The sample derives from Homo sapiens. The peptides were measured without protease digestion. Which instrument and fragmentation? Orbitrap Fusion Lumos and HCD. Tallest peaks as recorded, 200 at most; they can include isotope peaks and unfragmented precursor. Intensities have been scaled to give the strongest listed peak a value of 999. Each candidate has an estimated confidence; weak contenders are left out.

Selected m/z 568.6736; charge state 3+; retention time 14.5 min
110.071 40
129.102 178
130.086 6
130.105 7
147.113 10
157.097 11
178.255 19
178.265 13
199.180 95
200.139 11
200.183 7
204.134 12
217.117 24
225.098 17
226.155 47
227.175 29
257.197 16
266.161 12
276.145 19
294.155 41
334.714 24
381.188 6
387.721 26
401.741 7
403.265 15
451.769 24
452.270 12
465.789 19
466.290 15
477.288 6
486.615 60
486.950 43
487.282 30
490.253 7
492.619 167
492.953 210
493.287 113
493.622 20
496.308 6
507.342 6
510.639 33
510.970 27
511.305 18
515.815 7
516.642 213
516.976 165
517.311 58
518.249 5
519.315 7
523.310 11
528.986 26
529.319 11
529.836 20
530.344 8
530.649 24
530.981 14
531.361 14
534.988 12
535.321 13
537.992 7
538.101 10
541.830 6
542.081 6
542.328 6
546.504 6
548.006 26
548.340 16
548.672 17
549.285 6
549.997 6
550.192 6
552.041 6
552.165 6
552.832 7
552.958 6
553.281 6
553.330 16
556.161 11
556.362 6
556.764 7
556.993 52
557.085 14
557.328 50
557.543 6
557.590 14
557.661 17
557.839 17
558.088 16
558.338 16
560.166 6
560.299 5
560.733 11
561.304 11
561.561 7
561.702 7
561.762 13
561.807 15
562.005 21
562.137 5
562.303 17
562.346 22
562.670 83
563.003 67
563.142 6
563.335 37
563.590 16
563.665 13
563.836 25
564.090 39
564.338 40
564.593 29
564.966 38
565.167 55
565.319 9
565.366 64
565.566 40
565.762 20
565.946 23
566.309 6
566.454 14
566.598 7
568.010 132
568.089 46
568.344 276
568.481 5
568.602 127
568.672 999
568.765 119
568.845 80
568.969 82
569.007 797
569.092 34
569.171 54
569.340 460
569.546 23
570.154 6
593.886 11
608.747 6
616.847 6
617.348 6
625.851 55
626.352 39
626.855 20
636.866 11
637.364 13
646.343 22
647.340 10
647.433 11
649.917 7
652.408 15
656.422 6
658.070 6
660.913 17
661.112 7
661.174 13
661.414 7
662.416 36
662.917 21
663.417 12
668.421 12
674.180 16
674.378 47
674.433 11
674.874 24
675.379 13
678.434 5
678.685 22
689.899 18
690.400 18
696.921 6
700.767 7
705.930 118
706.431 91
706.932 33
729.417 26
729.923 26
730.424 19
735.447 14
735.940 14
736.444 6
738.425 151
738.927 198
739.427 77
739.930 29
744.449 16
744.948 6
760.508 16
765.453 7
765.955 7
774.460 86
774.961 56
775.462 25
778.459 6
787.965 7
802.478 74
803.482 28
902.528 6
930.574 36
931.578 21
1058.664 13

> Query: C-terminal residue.
Residue: threonine (T).

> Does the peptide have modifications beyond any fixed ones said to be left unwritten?
No, there is none to report.

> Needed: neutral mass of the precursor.
From (m/z − 1.00728) × 3 we get 1702.999 Da.

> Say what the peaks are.
217.117 (y2); 561.304 (y5); 674.378 (y6); 802.478 (y7); 401.741 (y7 2+); 930.574 (y8); 465.789 (y8 2+); 1058.664 (y9); 529.836 (y9 2+); 593.886 (y10 2+); 662.416 (y11 2+); 705.930 (y12 2+); 774.460 (y13 2+); 516.642 (y13 3+); 157.097 (b2); 294.155 (b3); 381.188 (b4); 518.249 (b5); 646.343 (b6); 387.721 (b7 2+); 902.528 (b8); 451.769 (b8 2+); 515.815 (b9 2+); 744.449 (b13 2+); 696.921 (y12-H2O 2+); 765.453 (y13-H2O 2+); 765.955 (y13-NH3 2+); 276.145 (b3-H2O); 735.447 (b13-H2O 2+); 735.940 (b13-NH3 2+); 129.102 (a2); 266.161 (a3); 490.253 (a5); 562.670 (prec-H2O 3+); 568.672 (prec 3+); 110.071 (H immonium); 130.105 (a2 M+1); 452.270 (b8 2+ M+1); 466.290 (y8 2+ M+1); 516.976 (y13 3+ M+1); 517.311 (y13 3+ M+2); 563.003 (prec-H2O 3+ M+1); 563.335 (prec-H2O 3+ M+2); 563.665 (prec-H2O 3+ M+3); 647.340 (b6 M+1); 662.917 (y11 2+ M+1); 663.417 (y11 2+ M+2); 675.379 (y6 M+1); 706.431 (y12 2+ M+1); 706.932 (y12 2+ M+2); 736.444 (b13-NH3 2+ M+1); 744.948 (b13 2+ M+1); 774.961 (y13 2+ M+1); 775.462 (y13 2+ M+2); 803.482 (y7 M+1); 931.578 (y8 M+1)

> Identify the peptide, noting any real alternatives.
GVHSHKKKKIRTSPT, probability 0.99